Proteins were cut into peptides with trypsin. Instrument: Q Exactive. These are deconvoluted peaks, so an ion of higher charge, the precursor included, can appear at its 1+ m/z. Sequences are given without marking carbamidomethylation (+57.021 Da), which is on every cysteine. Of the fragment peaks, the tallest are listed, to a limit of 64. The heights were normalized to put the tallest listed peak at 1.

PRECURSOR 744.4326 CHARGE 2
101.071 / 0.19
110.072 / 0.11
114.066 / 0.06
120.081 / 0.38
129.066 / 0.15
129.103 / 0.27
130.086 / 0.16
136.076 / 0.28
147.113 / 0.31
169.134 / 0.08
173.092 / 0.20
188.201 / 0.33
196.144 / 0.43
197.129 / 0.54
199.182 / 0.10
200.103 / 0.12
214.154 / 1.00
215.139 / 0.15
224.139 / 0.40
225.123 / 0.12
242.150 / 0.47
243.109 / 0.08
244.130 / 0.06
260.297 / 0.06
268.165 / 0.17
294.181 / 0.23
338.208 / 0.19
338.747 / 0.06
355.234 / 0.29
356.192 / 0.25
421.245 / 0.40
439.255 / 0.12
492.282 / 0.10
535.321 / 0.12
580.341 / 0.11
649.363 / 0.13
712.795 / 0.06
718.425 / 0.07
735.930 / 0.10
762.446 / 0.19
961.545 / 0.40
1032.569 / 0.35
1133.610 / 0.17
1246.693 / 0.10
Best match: QLLTAAQLNQLFK (0.99)
Modifications: none
Elemental formula: C68H114N18O19
Theoretical neutral mass: 1486.8508 Da
Error: -0.1 ppm
Backbone bonds with an ion: 9 of 12
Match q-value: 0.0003
Order taken from the database: Q1-L2, A6-Q7, Q10-L11
Interpreted peaks: 147.113 -> y1 +K, 294.181 -> y2 +F, 535.321 -> y4 +QL, 649.363 -> y5 +N, 762.446 -> y6 +L, 961.545 -> y8 +AQ, 1032.569 -> y9 +A, 1133.610 -> y10 +T, 1246.693 -> y11 +L, 242.150 -> b2 +QL, 355.234 -> b3 +L, 129.103 -> y1-H2O, 130.086 -> y1-NH3, 224.139 -> b2-H2O, 225.123 -> b2-NH3, 338.208 -> b3-NH3, 439.255 -> b4-NH3, 580.341 -> b6-H2O, 101.071 -> a1, 214.154 -> a2, 735.930 -> p-NH3 2+, 173.092 -> int. TA, 197.129 -> int. LT-H2O, 200.103 -> int. AQ, 215.139 -> int. LT, 243.109 -> int. NQ, 244.130 -> int. TAA, 356.192 -> int. QLN, 120.081 -> imm. F